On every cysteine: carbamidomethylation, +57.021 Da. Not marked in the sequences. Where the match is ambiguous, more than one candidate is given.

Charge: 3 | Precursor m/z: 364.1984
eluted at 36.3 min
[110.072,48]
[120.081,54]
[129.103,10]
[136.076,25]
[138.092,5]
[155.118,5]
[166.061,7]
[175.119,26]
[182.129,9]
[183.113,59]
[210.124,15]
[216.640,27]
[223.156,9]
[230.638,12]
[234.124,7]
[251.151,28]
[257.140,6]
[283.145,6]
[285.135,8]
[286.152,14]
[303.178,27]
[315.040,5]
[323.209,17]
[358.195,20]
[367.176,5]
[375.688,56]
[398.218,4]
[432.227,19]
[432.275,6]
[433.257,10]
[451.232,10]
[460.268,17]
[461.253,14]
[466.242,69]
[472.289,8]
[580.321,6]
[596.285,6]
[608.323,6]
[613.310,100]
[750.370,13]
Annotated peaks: 175.119: y1 +R, 303.178: y2 +Q, 466.242: y3 +Y, 613.310: y4 +F, 750.370: y5 +H, 375.688: y5²⁺, 432.227: y6²⁺ +L, 286.152: y2-NH3, 596.285: y4-NH3, 367.176: y5-NH3²⁺, 210.124: b2-H2O, 323.209: b3-H2O, 460.268: b4-H2O, 461.253: b4-NH3, 230.638: b4-H2O²⁺, 608.323: b5-NH3, 358.195: prec-H2O³⁺, 223.156: internal LH-CO, 251.151: internal LH, 257.140: internal HF-CO, 285.135: internal HF, 398.218: internal LHF, 110.072: imm(H), 120.081: imm(F), 136.076: imm(Y)
What it could be: {"QVLHFYQR": "very strong, 99%"}
PTMs: none; Error: +1.3 ppm; Share of listed intensity explained: 77%; From protein: Fanconi anemia group M protein (FANCM, Q8IYD8); Protein positions: 617-624; Observed mass: 1089.573 Da; Residues the ladder does not order: Q1-V2

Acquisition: Material from Homo sapiens was analysed. Digestion: trypsin. Frag. method: HCD.